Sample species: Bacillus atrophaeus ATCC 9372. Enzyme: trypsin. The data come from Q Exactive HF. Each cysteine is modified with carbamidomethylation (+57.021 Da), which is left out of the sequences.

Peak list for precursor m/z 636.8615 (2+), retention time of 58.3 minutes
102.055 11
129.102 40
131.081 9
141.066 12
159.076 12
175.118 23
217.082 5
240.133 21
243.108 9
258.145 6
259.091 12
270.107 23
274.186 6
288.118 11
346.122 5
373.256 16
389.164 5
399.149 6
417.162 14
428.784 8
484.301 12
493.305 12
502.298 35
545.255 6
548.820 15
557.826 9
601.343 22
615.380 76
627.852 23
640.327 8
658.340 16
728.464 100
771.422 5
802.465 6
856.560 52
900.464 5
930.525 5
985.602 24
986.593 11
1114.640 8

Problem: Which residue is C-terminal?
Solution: The residue is arginine (R).

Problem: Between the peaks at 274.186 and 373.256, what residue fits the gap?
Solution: Gap 99.070: valine (V), residue mass 99.068.

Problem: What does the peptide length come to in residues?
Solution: 11 residues long.

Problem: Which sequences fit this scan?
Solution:
* ASEEKLIEVVR (near certain)

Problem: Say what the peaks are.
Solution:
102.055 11 E immonium
129.102 40 ?
131.081 9 a2
141.066 12 b2-H2O
159.076 12 b2
175.118 23 y1
217.082 5 int(SE)
240.133 21 int(EK-H2O)
243.108 9 ?
258.145 6 int(EK)
259.091 12 int(EE)
270.107 23 b3-H2O
274.186 6 y2
288.118 11 b3
346.122 5 int(SEE)
373.256 16 y3
389.164 5 a4
399.149 6 b4-H2O
417.162 14 b4
428.784 8 y7²⁺
484.301 12 y8-H2O²⁺
493.305 12 y8²⁺
502.298 35 y4
545.255 6 b5
548.820 15 y9-H2O²⁺
557.826 9 y9²⁺
601.343 22 y10²⁺
615.380 76 y5
627.852 23 prec-H2O²⁺
640.327 8 b6-H2O
658.340 16 b6
728.464 100 y6
771.422 5 b7
802.465 6 ?
856.560 52 y7
900.464 5 b8
930.525 5 ?
985.602 24 y8
986.593 11 ?
1114.640 8 y9

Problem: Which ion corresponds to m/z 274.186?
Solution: m/z 274.186, ion y2, the last 2 residues (VR), charge 1+.

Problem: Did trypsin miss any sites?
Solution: Cleavage did not occur after K5; the total is 1.